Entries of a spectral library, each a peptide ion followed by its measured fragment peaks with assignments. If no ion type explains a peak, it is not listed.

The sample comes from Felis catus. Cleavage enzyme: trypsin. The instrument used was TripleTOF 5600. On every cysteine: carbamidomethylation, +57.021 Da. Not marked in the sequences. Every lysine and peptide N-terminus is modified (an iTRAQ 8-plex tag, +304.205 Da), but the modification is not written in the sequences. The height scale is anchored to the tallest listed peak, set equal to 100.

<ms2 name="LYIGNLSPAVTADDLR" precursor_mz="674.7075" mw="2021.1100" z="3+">
<peaks>
<peak mz="136.076" intensity="100" label="imm. Y"/>
<peak mz="158.092" intensity="20" label="y1-NH3"/>
<peak mz="175.119" intensity="68" label="y1"/>
<peak mz="271.179" intensity="9" label="y2-NH3"/>
<peak mz="288.204" intensity="85" label="y2"/>
<peak mz="305.212" intensity="15" label="intact tag"/>
<peak mz="390.302" intensity="10" label="a1"/>
<peak mz="403.231" intensity="15" label="y3"/>
<peak mz="418.297" intensity="62" label="b1"/>
<peak mz="553.360" intensity="11" label="a2"/>
<peak mz="581.358" intensity="67" label="b2"/>
<peak mz="690.337" intensity="27" label="y6"/>
<peak mz="694.440" intensity="20" label="b3"/>
<peak mz="751.454" intensity="14" label="b4"/>
<peak mz="789.404" intensity="16" label="y7"/>
<peak mz="847.478" intensity="9" label="b5-H2O"/>
<peak mz="860.443" intensity="17" label="y8"/>
<peak mz="865.506" intensity="58" label="b5"/>
<peak mz="957.492" intensity="49" label="y9"/>
<peak mz="1044.512" intensity="8" label="y10"/>
</peaks>
</ms2>
Confidence: confident

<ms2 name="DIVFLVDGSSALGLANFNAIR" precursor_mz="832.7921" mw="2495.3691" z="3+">
<peaks>
<peak mz="158.091" intensity="6" label="y1-NH3"/>
<peak mz="171.112" intensity="5" label="int LG"/>
<peak mz="173.055" intensity="4" label="int DG"/>
<peak mz="175.118" intensity="22" label="y1"/>
<peak mz="185.129" intensity="4" label="int AL"/>
<peak mz="186.087" intensity="5" label="int AN"/>
<peak mz="233.164" intensity="6" label="int FL-CO"/>
<peak mz="242.148" intensity="4" label="int ALG"/>
<peak mz="261.159" intensity="6" label="int FL"/>
<peak mz="262.116" intensity="5" label="int NF"/>
<peak mz="272.125" intensity="5" label="int VDG"/>
<peak mz="288.204" intensity="6" label="y2"/>
<peak mz="328.188" intensity="6" label="int LVD"/>
<peak mz="333.157" intensity="4" label="int ANF"/>
<peak mz="359.239" intensity="11" label="y3"/>
<peak mz="420.234" intensity="40" label="b1"/>
<peak mz="456.252" intensity="5" label="y4-NH3"/>
<peak mz="473.288" intensity="4" label="y4"/>
<peak mz="475.254" intensity="5" label="int FLVD"/>
<peak mz="505.336" intensity="4" label="a2"/>
<peak mz="533.321" intensity="38" label="b2"/>
<peak mz="620.345" intensity="6" label="y5"/>
<peak mz="632.388" intensity="100" label="b3"/>
<peak mz="734.401" intensity="13" label="y6"/>
<peak mz="779.454" intensity="98" label="b4"/>
<peak mz="805.435" intensity="28" label="y7"/>
<peak mz="892.540" intensity="86" label="b5"/>
<peak mz="901.474" intensity="5" label="y8-NH3"/>
<peak mz="918.506" intensity="11" label="y8"/>
<peak mz="975.544" intensity="56" label="y9"/>
<peak mz="991.612" intensity="26" label="b6"/>
<peak mz="1088.602" intensity="10" label="y10"/>
<peak mz="1088.642" intensity="17" label="b7-H2O"/>
<peak mz="1106.638" intensity="5" label="b7"/>
<peak mz="1159.661" intensity="4" label="y11"/>
</peaks>
</ms2>
Confidence: confident

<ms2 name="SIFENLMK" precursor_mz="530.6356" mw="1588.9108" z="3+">
<peaks>
<peak mz="102.054" intensity="8" label="imm. E"/>
<peak mz="364.250" intensity="8" label="a1"/>
<peak mz="392.244" intensity="87" label="b1"/>
<peak mz="451.316" intensity="41" label="y1"/>
<peak mz="477.333" intensity="25" label="a2"/>
<peak mz="487.312" intensity="20" label="b2-H2O"/>
<peak mz="505.329" intensity="55" label="b2"/>
<peak mz="624.410" intensity="15" label="a3"/>
<peak mz="652.401" intensity="34" label="b3"/>
<peak mz="753.438" intensity="16" label="a4"/>
<peak mz="763.441" intensity="8" label="b4-H2O"/>
<peak mz="781.438" intensity="100" label="b4"/>
<peak mz="809.475" intensity="17" label="y4"/>
<peak mz="938.526" intensity="8" label="y5"/>
<peak mz="1085.580" intensity="8" label="y6"/>
</peaks>
</ms2>
Confidence: probable

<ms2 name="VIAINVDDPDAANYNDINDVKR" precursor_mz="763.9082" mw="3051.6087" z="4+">
<peaks>
<peak mz="136.075" intensity="6" label="imm. Y"/>
<peak mz="157.132" intensity="4" label="int IA-CO"/>
<peak mz="175.119" intensity="11" label="y1"/>
<peak mz="185.091" intensity="8" label="int DP-CO"/>
<peak mz="185.127" intensity="4" label="int IA"/>
<peak mz="186.123" intensity="12" label="int NV-CO"/>
<peak mz="187.071" intensity="3" label="int DA"/>
<peak mz="213.086" intensity="31" label="int DP"/>
<peak mz="214.117" intensity="7" label="int NV"/>
<peak mz="228.133" intensity="8" label="int IN"/>
<peak mz="230.076" intensity="2" label="int ND"/>
<peak mz="250.119" intensity="5" label="int NY-CO"/>
<peak mz="257.124" intensity="3" label="int AAN"/>
<peak mz="278.113" intensity="4" label="int NY"/>
<peak mz="284.125" intensity="20" label="int PDA"/>
<peak mz="299.170" intensity="5" label="int AIN"/>
<peak mz="305.211" intensity="14" label="intact tag"/>
<peak mz="328.115" intensity="8" label="int DDP"/>
<peak mz="329.146" intensity="3" label="int NVD"/>
<peak mz="330.131" intensity="3" label="int VDD"/>
<peak mz="355.162" intensity="7" label="int PDAA"/>
<peak mz="376.283" intensity="14" label="a1"/>
<peak mz="393.141" intensity="3" label="int YND"/>
<peak mz="399.152" intensity="3" label="int DPDA"/>
<peak mz="404.279" intensity="89" label="b1"/>
<peak mz="444.171" intensity="3" label="int NVDD"/>
<peak mz="469.204" intensity="4" label="int PDAAN"/>
<peak mz="489.363" intensity="4" label="a2"/>
<peak mz="517.363" intensity="71" label="b2"/>
<peak mz="560.406" intensity="4" label="a3"/>
<peak mz="588.401" intensity="100" label="b3"/>
<peak mz="590.396" intensity="4" label="y2-NH3"/>
<peak mz="607.409" intensity="5" label="y2"/>
<peak mz="673.486" intensity="3" label="a4"/>
<peak mz="701.482" intensity="33" label="b4"/>
<peak mz="706.485" intensity="3" label="y3"/>
<peak mz="813.425" intensity="6" label="y11^2"/>
<peak mz="815.527" intensity="46" label="b5"/>
<peak mz="821.515" intensity="4" label="y4"/>
<peak mz="848.943" intensity="5" label="y12^2"/>
<peak mz="914.584" intensity="4" label="b6"/>
<peak mz="935.570" intensity="10" label="y5"/>
<peak mz="946.477" intensity="3" label="y14-NH3^2"/>
<peak mz="1029.621" intensity="3" label="b7"/>
<peak mz="1048.638" intensity="20" label="y6"/>
<peak mz="1144.644" intensity="13" label="b8"/>
<peak mz="1163.668" intensity="3" label="y7"/>
<peak mz="1277.702" intensity="14" label="y8"/>
<peak mz="1440.778" intensity="8" label="y9"/>
<peak mz="1554.832" intensity="12" label="y10"/>
<peak mz="1811.914" intensity="5" label="y13"/>
<peak mz="1908.962" intensity="15" label="y14"/>
</peaks>
</ms2>
Confidence: confident

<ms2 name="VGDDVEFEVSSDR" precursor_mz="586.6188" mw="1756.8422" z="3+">
<peaks>
<peak mz="102.056" intensity="8" label="imm. E"/>
<peak mz="158.092" intensity="15" label="y1-NH3"/>
<peak mz="173.055" intensity="4" label="int GD"/>
<peak mz="175.119" intensity="49" label="y1"/>
<peak mz="187.107" intensity="6" label="int VS"/>
<peak mz="249.122" intensity="14" label="int EF-CO"/>
<peak mz="273.119" intensity="9" label="y2-NH3"/>
<peak mz="277.118" intensity="18" label="int EF"/>
<peak mz="288.082" intensity="7" label="int GDD"/>
<peak mz="305.211" intensity="5" label="intact tag"/>
<peak mz="360.146" intensity="6" label="y3-NH3"/>
<peak mz="377.177" intensity="12" label="y3"/>
<peak mz="404.277" intensity="35" label="b1"/>
<peak mz="447.173" intensity="6" label="y4-NH3"/>
<peak mz="461.296" intensity="5" label="b2"/>
<peak mz="464.210" intensity="46" label="y4"/>
<peak mz="546.242" intensity="5" label="y5-NH3"/>
<peak mz="563.274" intensity="48" label="y5"/>
<peak mz="576.325" intensity="16" label="b3"/>
<peak mz="673.336" intensity="5" label="b4-H2O"/>
<peak mz="674.299" intensity="7" label="y6-H2O"/>
<peak mz="691.352" intensity="100" label="b4"/>
<peak mz="692.310" intensity="19" label="y6"/>
<peak mz="790.431" intensity="26" label="b5"/>
<peak mz="839.400" intensity="21" label="y7"/>
<peak mz="919.457" intensity="27" label="b6"/>
<peak mz="950.436" intensity="4" label="y8-H2O"/>
<peak mz="951.422" intensity="4" label="y8-NH3"/>
<peak mz="968.439" intensity="9" label="y8"/>
<peak mz="1066.509" intensity="6" label="b7"/>
</peaks>
</ms2>
Confidence: confident

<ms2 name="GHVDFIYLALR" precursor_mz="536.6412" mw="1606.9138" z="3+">
<peaks>
<peak mz="110.072" intensity="97" label="imm. H"/>
<peak mz="136.076" intensity="60" label="imm. Y"/>
<peak mz="158.094" intensity="14" label="y1-NH3"/>
<peak mz="175.120" intensity="40" label="y1"/>
<peak mz="271.177" intensity="7" label="y2-NH3"/>
<peak mz="288.201" intensity="7" label="y2"/>
<peak mz="305.214" intensity="31" label="intact tag"/>
<peak mz="342.212" intensity="11" label="y3-NH3"/>
<peak mz="359.237" intensity="11" label="y3"/>
<peak mz="362.232" intensity="100" label="b1"/>
<peak mz="471.302" intensity="19" label="a2"/>
<peak mz="472.317" intensity="9" label="y4"/>
<peak mz="499.294" intensity="23" label="b2"/>
<peak mz="616.349" intensity="6" label="b8-H2O^2"/>
<peak mz="635.388" intensity="51" label="y5"/>
<peak mz="713.390" intensity="16" label="b4"/>
<peak mz="860.464" intensity="12" label="b5"/>
<peak mz="895.542" intensity="20" label="y7"/>
<peak mz="1010.575" intensity="22" label="y8"/>
</peaks>
</ms2>
Confidence: confident